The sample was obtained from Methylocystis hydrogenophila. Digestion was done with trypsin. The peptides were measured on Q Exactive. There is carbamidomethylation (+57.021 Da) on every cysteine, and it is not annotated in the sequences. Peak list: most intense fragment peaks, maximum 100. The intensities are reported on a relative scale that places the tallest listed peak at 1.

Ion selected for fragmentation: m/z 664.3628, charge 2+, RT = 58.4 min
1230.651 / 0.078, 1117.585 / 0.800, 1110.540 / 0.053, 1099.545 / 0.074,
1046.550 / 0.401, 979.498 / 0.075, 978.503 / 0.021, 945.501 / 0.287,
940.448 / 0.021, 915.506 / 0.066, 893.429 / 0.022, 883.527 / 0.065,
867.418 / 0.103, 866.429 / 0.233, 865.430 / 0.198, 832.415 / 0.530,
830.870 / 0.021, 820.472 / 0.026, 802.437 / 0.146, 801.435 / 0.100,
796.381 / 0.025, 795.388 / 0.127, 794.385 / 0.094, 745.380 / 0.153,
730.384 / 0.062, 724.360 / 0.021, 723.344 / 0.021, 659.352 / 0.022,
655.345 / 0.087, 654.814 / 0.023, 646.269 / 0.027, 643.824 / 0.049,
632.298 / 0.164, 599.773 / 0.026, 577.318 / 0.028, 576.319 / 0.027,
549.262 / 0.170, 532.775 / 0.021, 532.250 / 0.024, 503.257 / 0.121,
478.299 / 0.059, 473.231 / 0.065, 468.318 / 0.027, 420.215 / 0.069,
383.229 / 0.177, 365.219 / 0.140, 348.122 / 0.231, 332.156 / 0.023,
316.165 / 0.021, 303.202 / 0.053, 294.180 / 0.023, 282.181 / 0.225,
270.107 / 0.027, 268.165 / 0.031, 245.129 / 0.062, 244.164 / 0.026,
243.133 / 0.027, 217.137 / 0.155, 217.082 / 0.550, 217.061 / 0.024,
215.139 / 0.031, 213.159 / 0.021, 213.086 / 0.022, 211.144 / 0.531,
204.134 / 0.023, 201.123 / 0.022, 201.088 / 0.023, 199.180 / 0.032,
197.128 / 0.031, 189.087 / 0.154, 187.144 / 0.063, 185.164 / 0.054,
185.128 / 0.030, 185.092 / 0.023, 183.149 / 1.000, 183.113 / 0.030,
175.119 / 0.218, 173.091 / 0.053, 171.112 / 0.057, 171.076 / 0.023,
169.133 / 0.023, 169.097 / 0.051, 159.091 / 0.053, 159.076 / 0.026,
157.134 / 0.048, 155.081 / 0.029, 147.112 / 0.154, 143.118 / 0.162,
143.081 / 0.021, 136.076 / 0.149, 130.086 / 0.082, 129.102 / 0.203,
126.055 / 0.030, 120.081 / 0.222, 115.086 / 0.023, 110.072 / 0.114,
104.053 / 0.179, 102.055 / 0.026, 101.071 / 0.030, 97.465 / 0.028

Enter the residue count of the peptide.
12 residues in total.

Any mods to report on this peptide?
Negative.

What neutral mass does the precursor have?
It is 1326.711 Da, since (m/z − 1.00728) × 2 gives that value.

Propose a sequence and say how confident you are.
- PIATLSIEAQER (99%)

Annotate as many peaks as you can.
immonium Q at 101.07, immonium E at 102.06, internal-AT-H2O at 155.08, internal-IA-CO at 157.13, internal-AT at 173.09, y1 at 175.12, internal-LS-H2O at 183.11, a2 at 183.15, internal-IA at 185.13, internal-TL-CO at 187.14, internal-TL-H2O at 197.13, internal-EA at 201.09, internal-LS at 201.12, b2 at 211.14, internal-TL at 215.14, internal-IE at 243.13, b3 at 282.18, b4-H2O at 365.22, b4 at 383.23, b5-H2O at 478.30, y4 at 503.26, y5 at 632.30, y6 at 745.38, y7 at 832.42, y8 at 945.50, y9 at 1046.55, y10 at 1117.59

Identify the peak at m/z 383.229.
m/z 383.229 = b4; the first 4 residues (PIAT), charge 1+.

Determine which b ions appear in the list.
b2, b3 and b4.

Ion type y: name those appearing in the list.
y1, y4, y5, y6, y7, y8, y9 and y10.

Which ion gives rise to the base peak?
Ion a2 is the peak at m/z 183.149: the first 2 residues (PI), charge 1+, minus CO.